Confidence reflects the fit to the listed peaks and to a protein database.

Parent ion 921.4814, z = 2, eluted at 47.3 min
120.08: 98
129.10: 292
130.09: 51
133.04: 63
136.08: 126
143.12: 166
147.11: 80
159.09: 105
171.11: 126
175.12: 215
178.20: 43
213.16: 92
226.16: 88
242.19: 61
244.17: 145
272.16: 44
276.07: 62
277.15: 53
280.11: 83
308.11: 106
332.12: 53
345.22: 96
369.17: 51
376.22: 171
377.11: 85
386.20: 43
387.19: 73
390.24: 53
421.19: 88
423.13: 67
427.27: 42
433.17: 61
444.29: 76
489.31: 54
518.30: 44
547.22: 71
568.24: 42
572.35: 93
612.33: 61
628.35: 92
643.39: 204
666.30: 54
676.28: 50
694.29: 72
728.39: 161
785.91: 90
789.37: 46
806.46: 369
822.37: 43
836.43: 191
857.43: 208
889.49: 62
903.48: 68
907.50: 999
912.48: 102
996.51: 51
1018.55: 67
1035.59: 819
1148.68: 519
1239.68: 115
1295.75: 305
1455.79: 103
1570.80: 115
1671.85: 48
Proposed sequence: GLTDC[Carbamidomethyl]FLKTYAQVGLR (99%)
Intensity explained: 76% | Observed mass: 1840.948 Da
Annotated peaks: 907.50: y8+ | 1035.59: y9+ | 1148.68: y10+ | 806.46: y7+ | 1295.75: y11+ | 175.12: y1+ | 643.39: y6+ | 836.43: y14++ | 143.12: a2+ | 728.39: y12++ | 244.17: a3+ | 171.11: b2+ | 136.08: Y immonium | 1570.80: y13+ | 308.11: C[Carbamidomethyl]F internal | 1455.79: y12+ | 912.48: parent-H2O++ | 120.08: F immonium | 345.22: y3+ | 572.35: y5+ | 785.91: y13++ | 421.19: C[Carbamidomethyl]FL internal | 377.11: TDC[Carbamidomethyl] internal | 280.11: C[Carbamidomethyl]F-CO internal | 444.29: y4+ | 387.19: b4+ | 694.29: b6+ | 547.22: b5+ | 423.13: DC[Carbamidomethyl]F internal | 133.04: C(cam) immonium | 889.49: y8-H2O+ | 276.07: DC[Carbamidomethyl] internal | 242.19: LK internal | 666.30: a6+ | 369.17: b4-H2O+ | 676.28: b6-H2O+ | 1671.85: y14+ | 789.37: b7-H2O+ | 272.16: b3+ | 518.30: y9++ | 427.27: y4-NH3+

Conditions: Ions fragmented via HCD. Material: synthetic peptides.